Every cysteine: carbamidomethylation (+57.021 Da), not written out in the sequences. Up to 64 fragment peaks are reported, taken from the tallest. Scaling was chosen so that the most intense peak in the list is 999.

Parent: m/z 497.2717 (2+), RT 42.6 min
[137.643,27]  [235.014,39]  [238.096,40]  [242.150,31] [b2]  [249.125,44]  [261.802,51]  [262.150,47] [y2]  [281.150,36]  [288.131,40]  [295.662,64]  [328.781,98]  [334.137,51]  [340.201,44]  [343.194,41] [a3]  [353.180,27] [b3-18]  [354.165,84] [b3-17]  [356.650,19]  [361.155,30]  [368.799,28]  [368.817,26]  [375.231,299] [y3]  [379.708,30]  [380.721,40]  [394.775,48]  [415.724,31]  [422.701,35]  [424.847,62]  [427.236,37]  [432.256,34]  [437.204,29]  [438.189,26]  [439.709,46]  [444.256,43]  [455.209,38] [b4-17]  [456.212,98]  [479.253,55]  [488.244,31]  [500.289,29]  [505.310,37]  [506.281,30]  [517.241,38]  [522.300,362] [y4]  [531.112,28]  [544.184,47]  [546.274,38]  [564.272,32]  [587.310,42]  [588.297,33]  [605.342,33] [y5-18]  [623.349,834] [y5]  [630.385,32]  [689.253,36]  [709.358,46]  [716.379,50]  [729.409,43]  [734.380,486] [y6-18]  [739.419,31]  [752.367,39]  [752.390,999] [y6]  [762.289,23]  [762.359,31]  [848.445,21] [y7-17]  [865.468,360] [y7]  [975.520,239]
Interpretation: QLETFLSR
Probability: 99%
Elemental formula: C44H72N12O14; Precursor mass error: -0.2 ppm; Intensity explained: 62%; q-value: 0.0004; Protein's organism: Bos taurus; Measured neutral mass: 992.529 Da

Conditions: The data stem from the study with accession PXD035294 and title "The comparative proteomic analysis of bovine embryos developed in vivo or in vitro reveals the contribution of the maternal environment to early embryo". Biological source: Bos taurus. enzyme=trypsin. Instrument used: timsTOF.